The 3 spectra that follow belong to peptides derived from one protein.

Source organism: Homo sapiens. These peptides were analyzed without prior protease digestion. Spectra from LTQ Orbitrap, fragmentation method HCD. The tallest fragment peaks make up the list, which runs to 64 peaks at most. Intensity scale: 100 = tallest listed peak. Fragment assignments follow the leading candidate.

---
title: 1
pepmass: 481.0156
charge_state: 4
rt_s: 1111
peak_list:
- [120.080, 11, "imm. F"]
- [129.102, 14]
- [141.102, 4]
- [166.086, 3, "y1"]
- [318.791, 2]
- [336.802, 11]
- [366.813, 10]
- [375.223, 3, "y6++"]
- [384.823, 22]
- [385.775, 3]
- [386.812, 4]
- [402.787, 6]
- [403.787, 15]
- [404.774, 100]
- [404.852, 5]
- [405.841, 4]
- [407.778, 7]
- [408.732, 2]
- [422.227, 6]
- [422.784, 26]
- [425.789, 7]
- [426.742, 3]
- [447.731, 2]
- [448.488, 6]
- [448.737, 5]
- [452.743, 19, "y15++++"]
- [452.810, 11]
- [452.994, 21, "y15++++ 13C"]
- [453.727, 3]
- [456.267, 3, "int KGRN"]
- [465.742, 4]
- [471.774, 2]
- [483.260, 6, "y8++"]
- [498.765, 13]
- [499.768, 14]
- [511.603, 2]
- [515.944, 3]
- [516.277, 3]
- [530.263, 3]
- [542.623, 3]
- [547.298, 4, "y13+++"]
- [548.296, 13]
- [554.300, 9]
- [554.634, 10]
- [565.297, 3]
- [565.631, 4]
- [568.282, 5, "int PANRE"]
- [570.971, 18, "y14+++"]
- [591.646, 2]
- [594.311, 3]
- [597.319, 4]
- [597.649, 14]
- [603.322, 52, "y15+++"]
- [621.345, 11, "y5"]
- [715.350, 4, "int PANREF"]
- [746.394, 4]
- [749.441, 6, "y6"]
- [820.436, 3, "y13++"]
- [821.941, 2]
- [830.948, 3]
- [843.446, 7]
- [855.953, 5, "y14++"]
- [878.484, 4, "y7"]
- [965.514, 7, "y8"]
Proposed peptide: IPANREFKSEKGRNKF, probability 99%

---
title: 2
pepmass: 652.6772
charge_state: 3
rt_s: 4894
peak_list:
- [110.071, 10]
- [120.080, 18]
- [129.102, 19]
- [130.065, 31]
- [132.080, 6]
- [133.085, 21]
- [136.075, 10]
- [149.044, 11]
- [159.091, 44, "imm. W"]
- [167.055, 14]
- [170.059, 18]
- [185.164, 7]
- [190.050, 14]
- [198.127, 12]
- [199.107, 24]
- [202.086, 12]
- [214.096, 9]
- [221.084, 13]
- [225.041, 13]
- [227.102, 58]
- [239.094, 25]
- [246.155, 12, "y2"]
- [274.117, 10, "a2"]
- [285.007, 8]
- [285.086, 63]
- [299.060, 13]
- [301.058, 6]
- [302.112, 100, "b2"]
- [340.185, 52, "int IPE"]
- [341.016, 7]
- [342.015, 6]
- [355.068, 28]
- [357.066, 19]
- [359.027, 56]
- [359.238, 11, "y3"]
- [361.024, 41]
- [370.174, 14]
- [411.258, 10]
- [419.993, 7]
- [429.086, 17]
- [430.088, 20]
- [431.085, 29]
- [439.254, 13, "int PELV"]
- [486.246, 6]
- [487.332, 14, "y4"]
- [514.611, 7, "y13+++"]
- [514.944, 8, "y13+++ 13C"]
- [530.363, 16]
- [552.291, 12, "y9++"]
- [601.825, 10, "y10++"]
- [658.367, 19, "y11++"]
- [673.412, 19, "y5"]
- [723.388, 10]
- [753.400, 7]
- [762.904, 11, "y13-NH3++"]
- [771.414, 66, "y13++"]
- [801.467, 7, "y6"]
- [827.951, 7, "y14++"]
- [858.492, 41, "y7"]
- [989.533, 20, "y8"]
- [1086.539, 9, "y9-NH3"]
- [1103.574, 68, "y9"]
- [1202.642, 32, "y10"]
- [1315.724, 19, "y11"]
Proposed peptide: WDIPELVNMGQWKIRA, probability 99%

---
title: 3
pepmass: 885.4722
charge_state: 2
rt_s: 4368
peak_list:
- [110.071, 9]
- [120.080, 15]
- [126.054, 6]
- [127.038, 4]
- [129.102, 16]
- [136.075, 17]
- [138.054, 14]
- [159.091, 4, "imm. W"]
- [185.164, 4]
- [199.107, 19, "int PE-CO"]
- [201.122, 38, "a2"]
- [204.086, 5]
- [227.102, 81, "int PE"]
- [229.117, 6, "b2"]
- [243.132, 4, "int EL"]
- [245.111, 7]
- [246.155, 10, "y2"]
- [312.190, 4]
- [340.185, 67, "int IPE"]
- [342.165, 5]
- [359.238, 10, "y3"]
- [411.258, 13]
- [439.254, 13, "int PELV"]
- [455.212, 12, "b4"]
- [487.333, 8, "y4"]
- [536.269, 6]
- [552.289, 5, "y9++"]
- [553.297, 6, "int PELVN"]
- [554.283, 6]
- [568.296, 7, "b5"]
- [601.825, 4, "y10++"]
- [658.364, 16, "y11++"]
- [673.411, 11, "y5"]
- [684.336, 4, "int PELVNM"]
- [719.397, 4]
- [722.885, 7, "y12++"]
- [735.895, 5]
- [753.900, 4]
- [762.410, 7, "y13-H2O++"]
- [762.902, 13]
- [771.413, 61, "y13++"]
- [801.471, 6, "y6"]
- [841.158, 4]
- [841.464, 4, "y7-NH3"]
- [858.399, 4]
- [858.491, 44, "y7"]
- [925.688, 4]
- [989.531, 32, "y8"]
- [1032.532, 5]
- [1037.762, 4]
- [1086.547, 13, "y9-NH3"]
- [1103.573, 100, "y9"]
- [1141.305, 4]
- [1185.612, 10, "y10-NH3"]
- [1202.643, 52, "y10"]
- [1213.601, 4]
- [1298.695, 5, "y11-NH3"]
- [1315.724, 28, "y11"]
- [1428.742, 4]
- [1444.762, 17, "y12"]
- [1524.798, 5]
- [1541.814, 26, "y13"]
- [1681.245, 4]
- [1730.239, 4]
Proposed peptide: DIPELVNMGQWKIRA, probability 99%

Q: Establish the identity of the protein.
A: Complement C3 (C3, P01024).